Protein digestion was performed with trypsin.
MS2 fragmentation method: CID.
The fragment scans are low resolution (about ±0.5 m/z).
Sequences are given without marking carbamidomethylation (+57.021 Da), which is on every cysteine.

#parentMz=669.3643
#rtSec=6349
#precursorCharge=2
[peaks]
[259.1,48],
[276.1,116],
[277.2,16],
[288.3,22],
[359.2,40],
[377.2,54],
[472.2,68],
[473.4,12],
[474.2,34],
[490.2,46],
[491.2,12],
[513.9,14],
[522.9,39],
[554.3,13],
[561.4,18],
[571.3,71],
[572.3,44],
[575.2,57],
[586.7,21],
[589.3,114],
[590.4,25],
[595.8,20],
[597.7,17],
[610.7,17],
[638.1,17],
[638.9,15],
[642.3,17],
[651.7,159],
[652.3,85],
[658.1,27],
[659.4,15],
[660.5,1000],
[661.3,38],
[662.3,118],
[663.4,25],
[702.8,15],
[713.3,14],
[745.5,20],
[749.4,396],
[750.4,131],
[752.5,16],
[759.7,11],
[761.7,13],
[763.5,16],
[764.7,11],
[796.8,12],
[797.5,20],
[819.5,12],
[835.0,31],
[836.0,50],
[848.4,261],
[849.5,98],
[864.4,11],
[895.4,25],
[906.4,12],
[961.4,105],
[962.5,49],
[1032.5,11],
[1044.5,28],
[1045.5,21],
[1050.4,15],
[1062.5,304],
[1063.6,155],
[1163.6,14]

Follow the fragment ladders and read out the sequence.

With a charge of 2+, the precursor at m/z 669.3643 amounts to 1336.714 Da as a neutral molecule.

y series, reading in from the C-terminus, initial value water plus a proton (19.018):
y2 288.3: +269.3 = tentatively L/I + R, order unknown
y3 474.2: +185.9 = W
y4 575.2: +101.0 = T
y5 662.3: +87.1 = S
y6 749.4: +87.1 = S
y7 848.4: +99.0 = V
y8 961.4: +113.0 = L/I
y9 1062.5: +101.1 = T
Whole peptide (MH+) minus the last y ion: 275.2 = tentatively C(+57.02) + D, or F + K/Q, or K/Q + M(+15.99), order unknown

b ladder as read from the N-terminus, with a proton (1.007) as the base:
b2 276.1: +275.1 = tentatively C(+57.02) + D, or F + K/Q, or K/Q + M(+15.99), order unknown
b3 377.2: +101.1 = T
b4 490.2: +113.0 = L/I
b5 589.3: +99.1 = V
b(n) 1163.6: +574.3 = an unresolved gap
Whole peptide (MH+, less water) minus the last b ion: 156.1 = R

The complement of y 288.3 lies 113.2 from b 1163.6: L/I

From these steps alone: [gap 275.1]TLVSSTWLR. L stands for leucine or isoleucine, which have the same mass.

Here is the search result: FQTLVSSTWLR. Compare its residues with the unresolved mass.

FQ accounts for the 275.1 gap (calc. 275.127).
The peptide's calculated mass is 1336.714 Da.

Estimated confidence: 0.99
Explained peaks: 259.1 is b2-NH3+; 276.1 is b2+; 288.3 is y2+; 359.2 is b3-H2O+; 377.2 is b3+; 472.2 is b4-H2O+; 473.4 is b4-H2O+ isotope; 474.2 is y3+; 490.2 is b4+; 491.2 is b4+ isotope; 522.9 is y9-H2O++; 571.3 is b5-H2O+; 575.2 is y4+; 589.3 is b5+; 590.4 is b5+ isotope; 660.5 is prec-H2O++; 662.3 is y5+; 663.4 is y5+ isotope; 745.5 is b7-H2O+; 749.4 is y6+; 750.4 is y6+ isotope; 848.4 is y7+; 849.5 is y7+ isotope; 961.4 is y8+; 962.5 is y8+ isotope; 1044.5 is y9-H2O+; 1062.5 is y9+; 1063.6 is y9+ isotope; 1163.6 is b10+